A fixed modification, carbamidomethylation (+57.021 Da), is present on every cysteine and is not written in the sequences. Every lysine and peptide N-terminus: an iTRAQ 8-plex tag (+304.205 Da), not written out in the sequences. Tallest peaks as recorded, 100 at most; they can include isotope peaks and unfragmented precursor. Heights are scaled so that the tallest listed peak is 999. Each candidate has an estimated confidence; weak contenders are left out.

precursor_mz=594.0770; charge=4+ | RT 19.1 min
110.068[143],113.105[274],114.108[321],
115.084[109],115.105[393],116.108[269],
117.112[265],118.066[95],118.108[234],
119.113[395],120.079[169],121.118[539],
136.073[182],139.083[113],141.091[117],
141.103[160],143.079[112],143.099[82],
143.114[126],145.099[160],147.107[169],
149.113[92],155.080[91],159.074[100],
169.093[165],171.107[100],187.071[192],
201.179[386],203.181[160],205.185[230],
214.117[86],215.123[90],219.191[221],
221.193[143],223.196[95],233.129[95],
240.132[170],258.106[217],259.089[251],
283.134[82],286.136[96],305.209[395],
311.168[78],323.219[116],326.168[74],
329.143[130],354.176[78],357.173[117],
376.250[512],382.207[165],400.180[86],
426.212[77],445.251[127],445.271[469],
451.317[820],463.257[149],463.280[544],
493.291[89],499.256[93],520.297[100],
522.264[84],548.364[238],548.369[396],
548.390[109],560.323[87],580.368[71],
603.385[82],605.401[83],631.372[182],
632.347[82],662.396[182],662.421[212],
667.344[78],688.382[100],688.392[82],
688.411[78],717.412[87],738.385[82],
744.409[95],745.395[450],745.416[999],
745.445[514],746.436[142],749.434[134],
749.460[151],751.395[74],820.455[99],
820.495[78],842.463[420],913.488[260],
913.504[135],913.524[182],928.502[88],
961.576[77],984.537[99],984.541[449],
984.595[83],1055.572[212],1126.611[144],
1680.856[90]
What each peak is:
- y1, 451.317
- y2, 548.369
- y3, 605.401
- y4, 662.421
- y5, 749.434
- y6, 820.495
- b1, 376.250
- b2, 463.280
- b4, 631.372
- b5, 688.392
- b6, 745.416
- b7, 842.463
- b8, 913.504
- b9, 984.541
- b10, 1055.572
- b11, 1126.611
- b2-H2O, 445.271
- internal AAA, 214.117
- internal PAA, 240.132
- internal ADA, 258.106
- internal ADAA, 329.143
- internal AVAD, 357.173
- internal PAAAA, 382.207
- whole tag, 305.209
- reporter, 113.105
- reporter, 114.108
- reporter, 115.105
- reporter, 116.108
- reporter, 117.112
- reporter, 118.108
- reporter, 119.113
- reporter, 121.118
Candidate: ASPAGGPAAAAVADAAASGGPK
Reliability: 99%
Close rivals: nothing close
Share of listed intensity explained: 52%
Backbone bonds with an ion: 16 of 21
Observed mass: 2372.279 Da
Residues the ladder does not order: P3-A4, V12-A16

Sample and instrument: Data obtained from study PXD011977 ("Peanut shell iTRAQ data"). Sampled organism(s): Arachis hypogaea. Recorded for this sample: run type: fraction series; material: shell; extract: high-pH reversed-phase peptide fraction; itraq channels: mixed treatment conditions. Protein cleavage by trypsin. Spectra were acquired on TripleTOF 5600.